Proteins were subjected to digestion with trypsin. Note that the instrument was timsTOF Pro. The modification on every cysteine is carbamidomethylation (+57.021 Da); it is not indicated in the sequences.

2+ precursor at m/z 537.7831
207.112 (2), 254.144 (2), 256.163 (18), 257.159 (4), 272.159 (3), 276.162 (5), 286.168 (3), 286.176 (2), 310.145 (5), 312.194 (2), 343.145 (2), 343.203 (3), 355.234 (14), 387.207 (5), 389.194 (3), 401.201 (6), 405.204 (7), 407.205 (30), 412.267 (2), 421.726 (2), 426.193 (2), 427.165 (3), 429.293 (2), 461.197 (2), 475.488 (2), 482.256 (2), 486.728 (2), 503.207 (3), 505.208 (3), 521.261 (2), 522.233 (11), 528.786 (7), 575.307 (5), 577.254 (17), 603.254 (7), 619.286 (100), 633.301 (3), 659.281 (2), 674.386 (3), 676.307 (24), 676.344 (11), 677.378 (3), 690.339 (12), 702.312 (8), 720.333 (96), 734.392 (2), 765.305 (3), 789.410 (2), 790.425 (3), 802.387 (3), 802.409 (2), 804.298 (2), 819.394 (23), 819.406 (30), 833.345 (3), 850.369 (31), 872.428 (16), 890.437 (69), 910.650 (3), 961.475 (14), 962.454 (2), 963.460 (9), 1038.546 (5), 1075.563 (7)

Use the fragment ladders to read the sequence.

The precursor at m/z 537.7831 with charge 2+ has a neutral mass of 1073.552 Da.

y ladder from the C-terminus, baseline water + proton = 19.018:
y(n) 407.205: +388.187 = residues not identified by this step
y(n) 522.233: +115.028 = D
y(n) 619.286: +97.053 = P
y(n) 720.333: +101.047 = T
y(n) 819.406: +99.073 = V
y(n) 890.437: +71.031 = A
y(n) 961.475: +71.038 = A
From the last y ion up to MH+: 113.08 = L/I

The b series is read from the N-terminus and starts from a proton (1.007):
b(n) 256.163: +255.156 = a gap that may be R + V (this step gives no order)
b(n) 355.234: +99.071 = V

Putting the steps together: LAAVTPD(388.187 Da). This is not a full sequence. L stands for leucine or isoleucine, which have the same mass.

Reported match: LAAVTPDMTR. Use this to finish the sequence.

388.187 Da is MTR, whose residues add up to 388.189.
Total: 1073.554 Da calculated, 1073.552 Da from the precursor.

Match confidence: high
Explained peaks: y3 407.205, y4 522.233, y5 619.286, y5²⁺ 310.145, y6 720.333, y7 819.406, y8 890.437, y9 961.475, b3 256.163, b4 355.234, y3-H2O 389.194, y4-NH3 505.208, y7-H2O²⁺ 401.201, y8-H2O 872.428, internal AVT 272.159